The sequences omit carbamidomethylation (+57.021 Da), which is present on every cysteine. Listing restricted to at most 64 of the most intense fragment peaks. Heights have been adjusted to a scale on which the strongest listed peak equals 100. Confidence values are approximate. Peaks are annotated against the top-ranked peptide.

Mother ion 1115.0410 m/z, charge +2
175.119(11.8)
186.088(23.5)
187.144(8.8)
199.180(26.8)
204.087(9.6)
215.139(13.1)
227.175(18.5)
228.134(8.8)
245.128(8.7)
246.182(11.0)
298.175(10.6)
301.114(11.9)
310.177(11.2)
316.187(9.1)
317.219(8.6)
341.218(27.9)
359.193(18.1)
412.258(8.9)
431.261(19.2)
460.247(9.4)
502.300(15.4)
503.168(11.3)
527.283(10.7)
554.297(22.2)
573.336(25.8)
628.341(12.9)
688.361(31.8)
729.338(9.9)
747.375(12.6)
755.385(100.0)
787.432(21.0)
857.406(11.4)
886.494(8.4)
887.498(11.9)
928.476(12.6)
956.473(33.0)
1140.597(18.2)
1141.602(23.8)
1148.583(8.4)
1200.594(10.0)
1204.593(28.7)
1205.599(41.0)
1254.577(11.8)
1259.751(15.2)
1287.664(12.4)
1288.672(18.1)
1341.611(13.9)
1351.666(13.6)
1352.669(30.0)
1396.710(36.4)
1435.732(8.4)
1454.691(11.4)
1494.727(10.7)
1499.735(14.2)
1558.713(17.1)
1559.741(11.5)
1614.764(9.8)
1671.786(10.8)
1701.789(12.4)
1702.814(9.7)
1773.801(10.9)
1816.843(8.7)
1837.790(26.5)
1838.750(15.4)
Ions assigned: 359.19 [y3] | 747.38 [y6] | 1396.71 [y13] | 1671.79 [y15] | 215.14 [b2] | 316.19 [b3] | 1494.73 [y14-NH3] | 298.18 [b3-H2O] | 187.14 [a2]
Top candidate: TLTLECDPGEPGIVTWTPDK
Chance of being right: 90%
Calculated monoisotopic mass: 2228.0671 Da | Bonds covered: 6 of 19 | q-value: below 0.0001 | Protein match: Protein Skeletor (A0A7M7QIP1) | Location: 655-674 | Species: Nasonia vitripennis | Residues the ladder does not order: T1-L2, L4-E5, C6-D7, P8-V14, T15-T17, P18-K20
Probable co-eluting peptide: IINADSDFFGNM(ox)VVDAANAVK (2+, m/z 1114.04): 227.18 [b2] | 246.18 [y2] | 317.22 [y3] | 341.22 [b3] | 412.26 [b4] | 431.26 [y4] | 502.30 [y5] | 527.28 [b5] | 573.34 [y6] | 688.36 [y7] | 729.34 [b7] | 787.43 [y8] | 886.49 [y9] | 1204.59 [y12] | 1351.67 [y13]

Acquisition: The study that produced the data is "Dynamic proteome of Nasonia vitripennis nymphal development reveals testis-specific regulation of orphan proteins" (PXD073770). Species of origin: Nasonia vitripennis. The protease used was trypsin. What were the spectra measured on? Q Exactive HF.